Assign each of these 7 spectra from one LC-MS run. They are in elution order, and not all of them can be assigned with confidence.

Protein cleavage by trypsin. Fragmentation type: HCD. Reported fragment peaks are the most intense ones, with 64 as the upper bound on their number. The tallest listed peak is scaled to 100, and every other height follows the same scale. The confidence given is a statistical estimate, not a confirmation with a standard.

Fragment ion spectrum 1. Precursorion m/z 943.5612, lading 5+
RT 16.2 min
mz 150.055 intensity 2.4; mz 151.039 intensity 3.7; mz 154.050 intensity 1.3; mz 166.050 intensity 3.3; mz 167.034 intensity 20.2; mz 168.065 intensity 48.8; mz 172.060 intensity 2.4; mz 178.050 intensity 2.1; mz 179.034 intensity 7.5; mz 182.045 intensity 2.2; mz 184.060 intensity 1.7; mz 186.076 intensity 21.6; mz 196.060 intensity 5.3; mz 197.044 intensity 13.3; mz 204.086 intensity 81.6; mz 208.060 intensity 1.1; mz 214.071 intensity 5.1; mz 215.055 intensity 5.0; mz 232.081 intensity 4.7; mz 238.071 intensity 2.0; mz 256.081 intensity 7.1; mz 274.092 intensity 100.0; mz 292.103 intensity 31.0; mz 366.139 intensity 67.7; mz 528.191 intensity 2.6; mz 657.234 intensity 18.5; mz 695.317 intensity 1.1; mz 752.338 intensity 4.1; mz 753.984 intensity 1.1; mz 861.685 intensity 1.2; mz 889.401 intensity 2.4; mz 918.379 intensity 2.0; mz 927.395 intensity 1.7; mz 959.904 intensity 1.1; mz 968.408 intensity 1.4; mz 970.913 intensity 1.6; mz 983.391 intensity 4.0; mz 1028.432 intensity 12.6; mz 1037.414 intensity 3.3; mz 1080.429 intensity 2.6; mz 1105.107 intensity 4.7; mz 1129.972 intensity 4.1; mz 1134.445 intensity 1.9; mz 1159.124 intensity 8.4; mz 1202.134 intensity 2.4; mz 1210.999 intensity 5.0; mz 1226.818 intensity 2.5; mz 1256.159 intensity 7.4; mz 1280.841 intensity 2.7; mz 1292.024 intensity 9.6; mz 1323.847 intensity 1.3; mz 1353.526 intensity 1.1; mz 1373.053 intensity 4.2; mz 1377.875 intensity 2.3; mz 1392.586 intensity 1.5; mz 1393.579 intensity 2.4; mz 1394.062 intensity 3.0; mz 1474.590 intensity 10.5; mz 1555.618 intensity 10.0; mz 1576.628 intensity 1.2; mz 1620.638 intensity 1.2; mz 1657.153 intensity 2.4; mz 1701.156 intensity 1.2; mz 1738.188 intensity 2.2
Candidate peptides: none found

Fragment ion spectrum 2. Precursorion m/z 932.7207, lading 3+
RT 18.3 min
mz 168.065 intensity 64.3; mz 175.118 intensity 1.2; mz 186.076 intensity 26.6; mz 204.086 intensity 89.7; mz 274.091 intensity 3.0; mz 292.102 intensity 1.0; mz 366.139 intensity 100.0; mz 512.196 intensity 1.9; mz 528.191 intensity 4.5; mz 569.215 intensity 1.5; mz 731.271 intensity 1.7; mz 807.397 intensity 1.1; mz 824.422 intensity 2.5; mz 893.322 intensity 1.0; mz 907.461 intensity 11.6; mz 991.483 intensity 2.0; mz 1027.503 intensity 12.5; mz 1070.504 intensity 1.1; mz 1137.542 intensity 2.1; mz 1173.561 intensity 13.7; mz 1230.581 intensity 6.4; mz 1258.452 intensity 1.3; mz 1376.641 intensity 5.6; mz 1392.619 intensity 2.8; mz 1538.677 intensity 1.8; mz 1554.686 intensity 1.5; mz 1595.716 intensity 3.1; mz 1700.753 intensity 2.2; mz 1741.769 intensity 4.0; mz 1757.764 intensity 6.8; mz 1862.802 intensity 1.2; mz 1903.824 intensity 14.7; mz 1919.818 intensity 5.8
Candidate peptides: no peptide assigned

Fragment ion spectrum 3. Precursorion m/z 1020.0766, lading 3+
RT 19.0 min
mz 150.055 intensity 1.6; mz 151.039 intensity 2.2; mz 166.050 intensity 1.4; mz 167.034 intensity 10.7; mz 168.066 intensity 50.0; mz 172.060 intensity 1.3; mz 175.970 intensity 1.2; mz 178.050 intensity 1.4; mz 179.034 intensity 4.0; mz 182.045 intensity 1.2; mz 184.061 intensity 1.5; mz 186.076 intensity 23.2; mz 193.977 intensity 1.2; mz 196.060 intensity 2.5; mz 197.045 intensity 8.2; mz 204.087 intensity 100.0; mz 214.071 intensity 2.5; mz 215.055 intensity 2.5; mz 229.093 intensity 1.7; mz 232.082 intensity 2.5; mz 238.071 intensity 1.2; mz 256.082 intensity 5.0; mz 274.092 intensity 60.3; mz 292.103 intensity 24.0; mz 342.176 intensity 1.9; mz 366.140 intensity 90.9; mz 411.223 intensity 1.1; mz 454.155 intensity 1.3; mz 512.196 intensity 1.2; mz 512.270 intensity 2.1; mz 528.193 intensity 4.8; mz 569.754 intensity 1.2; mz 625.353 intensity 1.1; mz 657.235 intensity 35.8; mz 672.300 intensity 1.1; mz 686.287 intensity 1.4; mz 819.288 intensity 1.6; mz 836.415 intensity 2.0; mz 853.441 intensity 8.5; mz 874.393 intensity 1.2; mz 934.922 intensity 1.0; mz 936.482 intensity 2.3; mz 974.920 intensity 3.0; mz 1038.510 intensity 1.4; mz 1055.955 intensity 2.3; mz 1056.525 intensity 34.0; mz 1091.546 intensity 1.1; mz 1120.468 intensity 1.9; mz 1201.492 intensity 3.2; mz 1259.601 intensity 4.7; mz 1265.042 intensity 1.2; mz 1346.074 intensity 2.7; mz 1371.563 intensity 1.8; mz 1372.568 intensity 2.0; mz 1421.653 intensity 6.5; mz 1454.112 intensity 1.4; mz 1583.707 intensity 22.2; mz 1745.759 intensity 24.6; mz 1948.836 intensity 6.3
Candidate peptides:
* NNLTTYK carrying about 2205 Da of N-glycan of unsettled composition (confidence 90%)
Fragment annotation: 168.07 (oxonium HexNAc-2H2O), 186.08 (oxonium HexNAc-H2O), 204.09 (oxonium HexNAc), 229.09 (b(2)), 274.09 (oxonium NeuAc-H2O), 292.10 (oxonium NeuAc), 342.18 (b(3)), 366.14 (oxonium HexHexNAc), 411.22 (y(3)), 512.27 (y(4)), 528.19 (oxonium Hex2HexNAc), 625.35 (y(5)), 657.24 (oxonium HexHexNAcNeuAc), 853.44 (Y0), 1056.53 (Y1), 1259.60 (Y2), 1421.65 (Y3), 1583.71 (Y4), 1745.76 (Y5)

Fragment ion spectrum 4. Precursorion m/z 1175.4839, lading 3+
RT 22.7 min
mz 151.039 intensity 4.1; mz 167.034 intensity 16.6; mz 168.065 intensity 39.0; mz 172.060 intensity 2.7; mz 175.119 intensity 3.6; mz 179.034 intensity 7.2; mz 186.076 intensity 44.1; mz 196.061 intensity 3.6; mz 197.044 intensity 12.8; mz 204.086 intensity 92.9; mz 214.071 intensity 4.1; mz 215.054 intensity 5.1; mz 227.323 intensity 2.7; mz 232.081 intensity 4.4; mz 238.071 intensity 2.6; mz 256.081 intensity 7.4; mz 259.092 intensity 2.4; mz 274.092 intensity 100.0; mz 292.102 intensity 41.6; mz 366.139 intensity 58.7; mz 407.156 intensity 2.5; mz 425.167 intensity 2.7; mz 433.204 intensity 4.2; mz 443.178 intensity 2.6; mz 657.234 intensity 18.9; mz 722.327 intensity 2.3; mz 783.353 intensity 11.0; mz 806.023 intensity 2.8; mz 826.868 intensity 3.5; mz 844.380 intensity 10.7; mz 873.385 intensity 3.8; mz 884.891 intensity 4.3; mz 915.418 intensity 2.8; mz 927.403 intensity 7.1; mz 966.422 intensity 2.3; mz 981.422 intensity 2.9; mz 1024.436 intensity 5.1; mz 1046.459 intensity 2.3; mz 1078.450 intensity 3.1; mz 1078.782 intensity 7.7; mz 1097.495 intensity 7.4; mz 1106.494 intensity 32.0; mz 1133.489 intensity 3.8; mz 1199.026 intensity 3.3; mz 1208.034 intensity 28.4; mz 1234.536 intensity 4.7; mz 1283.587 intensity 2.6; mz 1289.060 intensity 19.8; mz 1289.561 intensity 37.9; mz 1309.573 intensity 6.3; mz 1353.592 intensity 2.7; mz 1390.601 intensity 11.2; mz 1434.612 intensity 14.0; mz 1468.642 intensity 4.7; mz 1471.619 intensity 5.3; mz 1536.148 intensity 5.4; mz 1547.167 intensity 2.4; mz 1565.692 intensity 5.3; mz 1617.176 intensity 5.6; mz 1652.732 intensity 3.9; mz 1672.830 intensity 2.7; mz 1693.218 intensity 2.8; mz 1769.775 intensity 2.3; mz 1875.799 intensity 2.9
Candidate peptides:
* EETTVSPPHTSMAPAQDEER with O-linked sugar of composition HexNAc2Hex2NeuAc2 (+1312.455 Da); the site is not settled (confidence 90%)
Fragment annotation: 168.07 (oxonium HexNAc-2H2O), 175.12 (y(1)), 186.08 (oxonium HexNAc-H2O), 204.09 (oxonium HexNAc), 259.09 (b(2)), 274.09 (oxonium NeuAc-H2O), 292.10 (oxonium NeuAc), 366.14 (oxonium HexHexNAc), 433.20 (y(3)), 443.18 (b(4)-H2O), 657.23 (oxonium HexHexNAcNeuAc), 783.35 (y(14)++), 826.87 (y(15)++), 844.38 (y(7)), 915.42 (y(8)), 1046.46 (y(9)), 1106.49 (Y0++), 1133.49 (y(10)), 1208.03 (Y1++), 1234.54 (y(11)), 1353.59 (y(12)-H2O), 1468.64 (y(13)), 1565.69 (y(14)), 1652.73 (y(15))

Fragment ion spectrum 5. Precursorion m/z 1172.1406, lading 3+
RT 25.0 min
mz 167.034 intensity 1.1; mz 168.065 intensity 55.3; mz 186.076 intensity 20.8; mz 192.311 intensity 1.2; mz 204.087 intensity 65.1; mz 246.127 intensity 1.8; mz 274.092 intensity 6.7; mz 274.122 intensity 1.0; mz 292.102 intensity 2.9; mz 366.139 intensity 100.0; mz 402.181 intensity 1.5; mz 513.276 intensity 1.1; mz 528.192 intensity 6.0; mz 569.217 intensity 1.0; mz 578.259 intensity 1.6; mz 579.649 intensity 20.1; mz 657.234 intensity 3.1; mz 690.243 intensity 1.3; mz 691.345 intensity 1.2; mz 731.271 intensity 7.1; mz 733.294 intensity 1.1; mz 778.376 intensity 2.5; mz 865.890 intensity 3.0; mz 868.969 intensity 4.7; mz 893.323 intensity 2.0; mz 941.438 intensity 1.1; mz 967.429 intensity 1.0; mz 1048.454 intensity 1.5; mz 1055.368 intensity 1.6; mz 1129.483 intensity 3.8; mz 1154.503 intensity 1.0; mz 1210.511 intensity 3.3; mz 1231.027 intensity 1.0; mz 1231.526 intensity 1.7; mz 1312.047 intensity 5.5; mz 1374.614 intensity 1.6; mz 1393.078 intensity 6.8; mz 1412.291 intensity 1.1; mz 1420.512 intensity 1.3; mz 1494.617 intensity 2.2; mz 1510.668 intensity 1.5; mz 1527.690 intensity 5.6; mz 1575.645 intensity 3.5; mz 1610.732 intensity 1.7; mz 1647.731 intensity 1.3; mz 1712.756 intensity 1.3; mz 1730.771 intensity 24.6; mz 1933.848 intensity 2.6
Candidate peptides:
* C[+57.0215]IQANYSLMENGK with an N-glycan of about 1986 Da, composition not settled, taking the precursor as the M+1 isotope peak (confidence 90%)
Fragment annotation: 168.07 (oxonium HexNAc-2H2O), 186.08 (oxonium HexNAc-H2O), 204.09 (oxonium HexNAc), 246.13 (a(2)), 274.09 (oxonium NeuAc-H2O), 274.12 (b(2)), 292.10 (oxonium NeuAc), 366.14 (oxonium HexHexNAc), 402.18 (b(3)), 528.19 (oxonium Hex2HexNAc), 578.26 (y(5)), 657.23 (oxonium HexHexNAcNeuAc), 691.35 (y(6)), 733.29 (b(6)-NH3), 778.38 (y(7)), 865.89 (Y1++), 941.44 (y(8)), 967.43 (Y2++), 1048.45 (Y3++), 1129.48 (Y4++), 1210.51 (b(10)), 1527.69 (Y0), 1730.77 (Y1), 1933.85 (Y2)

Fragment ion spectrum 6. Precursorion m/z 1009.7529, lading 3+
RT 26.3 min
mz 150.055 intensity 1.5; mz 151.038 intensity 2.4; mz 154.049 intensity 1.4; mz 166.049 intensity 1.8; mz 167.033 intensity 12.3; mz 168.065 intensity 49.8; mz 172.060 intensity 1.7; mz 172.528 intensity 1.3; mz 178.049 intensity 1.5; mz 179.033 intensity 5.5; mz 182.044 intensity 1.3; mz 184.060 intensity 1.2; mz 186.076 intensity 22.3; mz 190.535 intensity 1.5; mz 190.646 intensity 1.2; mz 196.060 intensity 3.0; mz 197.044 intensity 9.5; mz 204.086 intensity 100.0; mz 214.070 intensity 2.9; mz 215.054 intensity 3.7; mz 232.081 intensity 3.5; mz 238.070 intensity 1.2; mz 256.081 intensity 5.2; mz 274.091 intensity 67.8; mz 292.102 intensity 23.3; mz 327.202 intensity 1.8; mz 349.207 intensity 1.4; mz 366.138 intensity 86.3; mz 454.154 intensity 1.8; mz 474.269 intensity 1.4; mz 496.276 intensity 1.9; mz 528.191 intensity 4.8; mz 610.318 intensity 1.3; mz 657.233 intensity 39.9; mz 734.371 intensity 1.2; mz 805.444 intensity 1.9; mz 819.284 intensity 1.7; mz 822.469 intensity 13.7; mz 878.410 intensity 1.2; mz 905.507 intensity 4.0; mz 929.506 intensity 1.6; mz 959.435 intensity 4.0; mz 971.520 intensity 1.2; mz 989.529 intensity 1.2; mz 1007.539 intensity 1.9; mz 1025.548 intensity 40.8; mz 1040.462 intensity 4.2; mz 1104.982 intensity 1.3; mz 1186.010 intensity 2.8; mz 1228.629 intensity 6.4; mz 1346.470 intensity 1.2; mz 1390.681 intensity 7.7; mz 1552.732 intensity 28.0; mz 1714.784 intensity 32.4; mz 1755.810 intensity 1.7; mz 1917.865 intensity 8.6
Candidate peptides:
* VLN[+2204.7724]FTTK (confidence 90%)
Modifications: an N-glycan of composition HexNAc4Hex5NeuAc2 on N3 | Error: -0.1 ppm | Residues the ladder does not order: V1-L2, T5-K7
Fragment annotation: 168.07 (oxonium HexNAc-2H2O), 186.08 (oxonium HexNAc-H2O), 204.09 (oxonium HexNAc), 274.09 (oxonium NeuAc-H2O), 292.10 (oxonium NeuAc), 327.20 (b(3)), 349.21 (y(3)), 366.14 (oxonium HexHexNAc), 474.27 (b(4)), 496.28 (y(4)), 528.19 (oxonium Hex2HexNAc), 610.32 (y(5)), 657.23 (oxonium HexHexNAcNeuAc), 822.47 (Y0), 1025.55 (Y1), 1228.63 (Y2), 1390.68 (Y3), 1552.73 (Y4), 1714.78 (Y5)

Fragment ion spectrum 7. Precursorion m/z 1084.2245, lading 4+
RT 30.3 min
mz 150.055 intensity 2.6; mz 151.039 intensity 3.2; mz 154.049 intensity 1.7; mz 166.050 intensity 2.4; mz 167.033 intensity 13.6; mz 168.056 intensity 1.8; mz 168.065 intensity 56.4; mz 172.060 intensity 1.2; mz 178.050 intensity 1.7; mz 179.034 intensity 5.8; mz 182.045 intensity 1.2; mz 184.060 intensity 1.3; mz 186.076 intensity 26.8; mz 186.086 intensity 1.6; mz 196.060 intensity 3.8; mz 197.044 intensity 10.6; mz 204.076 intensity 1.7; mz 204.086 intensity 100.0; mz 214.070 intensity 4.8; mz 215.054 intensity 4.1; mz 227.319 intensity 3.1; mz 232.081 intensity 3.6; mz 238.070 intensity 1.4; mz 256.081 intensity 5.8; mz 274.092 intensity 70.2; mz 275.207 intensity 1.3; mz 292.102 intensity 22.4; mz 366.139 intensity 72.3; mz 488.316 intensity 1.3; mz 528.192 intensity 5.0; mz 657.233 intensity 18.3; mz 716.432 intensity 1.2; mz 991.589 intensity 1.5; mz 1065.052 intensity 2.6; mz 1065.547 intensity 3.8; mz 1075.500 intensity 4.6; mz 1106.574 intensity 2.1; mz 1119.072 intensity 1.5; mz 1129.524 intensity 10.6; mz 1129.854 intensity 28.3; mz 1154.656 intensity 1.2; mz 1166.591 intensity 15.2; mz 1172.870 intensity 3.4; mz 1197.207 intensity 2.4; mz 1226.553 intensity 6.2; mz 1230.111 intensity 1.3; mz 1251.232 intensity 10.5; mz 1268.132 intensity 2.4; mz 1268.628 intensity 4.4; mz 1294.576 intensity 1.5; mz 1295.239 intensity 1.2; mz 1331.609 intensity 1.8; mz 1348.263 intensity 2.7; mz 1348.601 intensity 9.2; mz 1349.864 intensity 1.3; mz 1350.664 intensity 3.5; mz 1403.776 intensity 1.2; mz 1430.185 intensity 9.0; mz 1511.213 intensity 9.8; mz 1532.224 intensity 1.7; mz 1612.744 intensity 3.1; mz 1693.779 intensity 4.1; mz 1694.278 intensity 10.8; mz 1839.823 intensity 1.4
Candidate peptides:
* LNAENN[+2204.7724]ATFYFKIDNVKK (confidence 90%)
Modifications: an N-glycan of composition HexNAc4Hex5NeuAc2 on N6 | Error: +0.3 ppm | Residues the ladder does not order: L1-F9, F11-K12, I13-D14, N15-V16
Fragment annotation: 168.07 (oxonium HexNAc-2H2O), 186.08 (oxonium HexNAc-H2O), 186.09 (int. NA), 204.09 (oxonium HexNAc), 274.09 (oxonium NeuAc-H2O), 275.21 (y(2)), 292.10 (oxonium NeuAc), 366.14 (oxonium HexHexNAc), 488.32 (y(4)), 528.19 (oxonium Hex2HexNAc), 657.23 (oxonium HexHexNAcNeuAc), 716.43 (y(6)), 991.59 (y(8)), 1065.05 (Y0++), 1065.55 (Y0++ M+1), 1154.66 (y(9)), 1166.59 (Y1++), 1268.13 (Y2++), 1268.63 (Y2++ M+1), 1430.19 (Y4++), 1511.21 (Y5++)